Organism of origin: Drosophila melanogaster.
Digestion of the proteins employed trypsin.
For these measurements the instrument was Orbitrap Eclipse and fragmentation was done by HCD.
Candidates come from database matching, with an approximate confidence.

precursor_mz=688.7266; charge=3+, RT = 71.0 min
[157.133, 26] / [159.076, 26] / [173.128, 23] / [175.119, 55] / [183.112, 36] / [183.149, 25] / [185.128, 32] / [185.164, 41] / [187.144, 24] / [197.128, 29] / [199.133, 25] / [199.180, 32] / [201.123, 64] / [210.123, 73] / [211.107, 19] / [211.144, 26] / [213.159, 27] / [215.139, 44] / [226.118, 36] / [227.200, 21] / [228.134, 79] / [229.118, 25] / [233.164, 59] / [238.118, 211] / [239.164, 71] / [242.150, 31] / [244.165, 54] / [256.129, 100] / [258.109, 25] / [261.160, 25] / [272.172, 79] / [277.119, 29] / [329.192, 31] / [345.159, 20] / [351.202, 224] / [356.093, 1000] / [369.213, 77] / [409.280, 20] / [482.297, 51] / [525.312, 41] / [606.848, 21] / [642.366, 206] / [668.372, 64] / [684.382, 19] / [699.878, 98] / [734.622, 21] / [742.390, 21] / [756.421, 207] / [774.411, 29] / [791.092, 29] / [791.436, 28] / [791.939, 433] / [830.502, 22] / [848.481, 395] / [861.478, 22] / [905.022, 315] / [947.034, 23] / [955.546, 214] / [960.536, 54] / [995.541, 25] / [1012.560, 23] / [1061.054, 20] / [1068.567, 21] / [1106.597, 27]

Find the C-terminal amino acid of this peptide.
Arginine, written R.

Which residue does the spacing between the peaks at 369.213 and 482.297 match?
gap=113.084; residue=leucine or isoleucine (L/I); residue mass=113.084

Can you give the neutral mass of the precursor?
Result 2063.158 Da; calc: (m/z − 1.00728) × 3.

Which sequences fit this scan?
* [+57.0215]-PTLIALDASLSMLRPVPGR (0.85)

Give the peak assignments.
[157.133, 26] [IA-CO internal] / [159.076, 26] [AS internal] / [173.128, 23] [SL-CO internal] / [175.119, 55] [y1] / [183.112, 36] [SL-H2O internal] / [183.149, 25] [?] / [185.128, 32] [IA internal] / [185.164, 41] [?] / [187.144, 24] [TL-CO internal] / [197.128, 29] [PV internal] / [199.133, 25] [?] / [199.180, 32] [?] / [201.123, 64] [SL internal] / [210.123, 73] [?] / [211.107, 19] [?] / [211.144, 26] [?] / [213.159, 27] [?] / [215.139, 44] [TL internal] / [226.118, 36] [?] / [227.200, 21] [?] / [228.134, 79] [a2] / [229.118, 25] [LD internal] / [233.164, 59] [?] / [238.118, 211] [b2-H2O] / [239.164, 71] [?] / [242.150, 31] [?] / [244.165, 54] [?] / [256.129, 100] [b2] / [258.109, 25] [?] / [261.160, 25] [?] / [272.172, 79] [?] / [277.119, 29] [?] / [329.192, 31] [y3] / [345.159, 20] [?] / [351.202, 224] [b3-H2O] / [356.093, 1000] [?] / [369.213, 77] [b3] / [409.280, 20] [?] / [482.297, 51] [b4] / [525.312, 41] [y5] / [606.848, 21] [y11++] / [642.366, 206] [y12++] / [668.372, 64] [?] / [684.382, 19] [?] / [699.878, 98] [y13++] / [734.622, 21] [?] / [742.390, 21] [?] / [756.421, 207] [y14++] / [774.411, 29] [?] / [791.092, 29] [?] / [791.436, 28] [?] / [791.939, 433] [y15++] / [830.502, 22] [?] / [848.481, 395] [y16++] / [861.478, 22] [?] / [905.022, 315] [y17++] / [947.034, 23] [y18-NH3++] / [955.546, 214] [y18++] / [960.536, 54] [?] / [995.541, 25] [y9-NH3] / [1012.560, 23] [?] / [1061.054, 20] [?] / [1068.567, 21] [?] / [1106.597, 27] [?]

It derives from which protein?
Integrator complex subunit 14 (IntS14, Q9VPY0), residues 2 to 20.

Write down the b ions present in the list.
b2, b3 and b4.